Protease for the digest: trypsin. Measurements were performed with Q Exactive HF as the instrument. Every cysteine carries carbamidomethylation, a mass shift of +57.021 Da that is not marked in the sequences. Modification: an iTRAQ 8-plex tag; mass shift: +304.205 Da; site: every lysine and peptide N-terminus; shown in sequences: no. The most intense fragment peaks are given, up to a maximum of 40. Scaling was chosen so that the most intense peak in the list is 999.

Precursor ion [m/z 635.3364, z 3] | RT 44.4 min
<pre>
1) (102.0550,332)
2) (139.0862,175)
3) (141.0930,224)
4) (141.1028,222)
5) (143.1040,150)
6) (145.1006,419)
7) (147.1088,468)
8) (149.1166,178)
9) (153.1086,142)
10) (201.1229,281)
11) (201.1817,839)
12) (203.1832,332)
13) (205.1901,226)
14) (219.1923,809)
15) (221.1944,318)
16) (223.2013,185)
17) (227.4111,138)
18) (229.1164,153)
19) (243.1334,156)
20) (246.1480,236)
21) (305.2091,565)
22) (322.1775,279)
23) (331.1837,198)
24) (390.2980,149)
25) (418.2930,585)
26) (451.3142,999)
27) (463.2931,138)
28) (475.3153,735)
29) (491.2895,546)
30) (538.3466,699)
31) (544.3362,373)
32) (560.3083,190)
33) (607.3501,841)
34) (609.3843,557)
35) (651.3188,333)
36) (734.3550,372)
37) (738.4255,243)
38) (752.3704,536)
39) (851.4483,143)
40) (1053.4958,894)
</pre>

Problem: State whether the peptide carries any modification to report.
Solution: Negative.

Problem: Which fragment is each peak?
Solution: y1 +K 451.3142 | y2 +S 538.3466 | y3 +A 609.3843 | y4 +E 738.4255 | b1 +W 491.2895 | b2 +C 651.3188 | b3 +T 752.3704 | b6 +VSD 1053.4958 | b3-H2O 734.3550 | a1 463.2931 | E immonium 102.0550 | intact tag 305.2091

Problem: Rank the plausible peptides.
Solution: WCTVSDLEASK (confidence 0.99)

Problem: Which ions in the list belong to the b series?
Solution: b1, b2, b3 and b6.

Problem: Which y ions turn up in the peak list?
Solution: y1, y2, y3 and y4.